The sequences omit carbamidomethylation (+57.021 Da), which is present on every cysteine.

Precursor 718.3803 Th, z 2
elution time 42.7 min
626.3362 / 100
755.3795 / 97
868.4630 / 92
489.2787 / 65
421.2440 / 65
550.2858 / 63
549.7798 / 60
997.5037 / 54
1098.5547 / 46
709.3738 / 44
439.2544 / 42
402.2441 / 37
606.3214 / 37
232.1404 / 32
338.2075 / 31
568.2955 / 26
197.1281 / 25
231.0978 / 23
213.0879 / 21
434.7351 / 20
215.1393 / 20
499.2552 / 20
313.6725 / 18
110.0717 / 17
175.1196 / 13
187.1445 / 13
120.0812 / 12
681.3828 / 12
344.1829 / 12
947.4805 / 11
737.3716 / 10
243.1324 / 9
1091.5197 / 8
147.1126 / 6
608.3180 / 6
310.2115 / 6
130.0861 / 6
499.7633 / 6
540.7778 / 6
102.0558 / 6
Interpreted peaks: immonium E = 102.0558, immonium H = 110.0717, y1+ = 175.1196, internal-LT-CO = 187.1445, a2+ = 197.1281, internal-TE-H2O = 213.0879, internal-LT = 215.1393, internal-TE = 231.0978, y2+ = 232.1404, internal-EL = 243.1324, a3+ = 310.2115, y6++ = 313.6725, b3+ = 338.2075, internal-LTE = 344.1829, y4+ = 402.2441, b4-H2O+ = 421.2440, y8++ = 434.7351, b4+ = 439.2544, y5+ = 489.2787, y9++ = 499.2552, y10-H2O++ = 540.7778, y10++ = 549.7798, b5-H2O+ = 550.2858, b5+ = 568.2955, y11++ = 606.3214, y6+ = 626.3362, b6+ = 681.3828, prec-H2O++ = 709.3738, y7-H2O+ = 737.3716, y7+ = 755.3795, y8+ = 868.4630, b8+ = 947.4805, y9+ = 997.5037, y10+ = 1098.5547
Proposed peptide: (-17.03)-QILTELEHSGIGR - high
Chemical formula: C62H102N18O21
Theoretical neutral mass: 1434.7467 Da
Precursor mass error: -0.4 ppm
Order not fixed by the main ion series: Q1-I2, G10-I11

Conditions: Sample organism: Homo sapiens. The sample: run type: fraction series; strain: Hep3B; material: cells; health: hepatocellular carcinoma; method: Q Exactive, data-dependent LC-MS/MS; fraction: fraction 5. Fragmentation = HCD.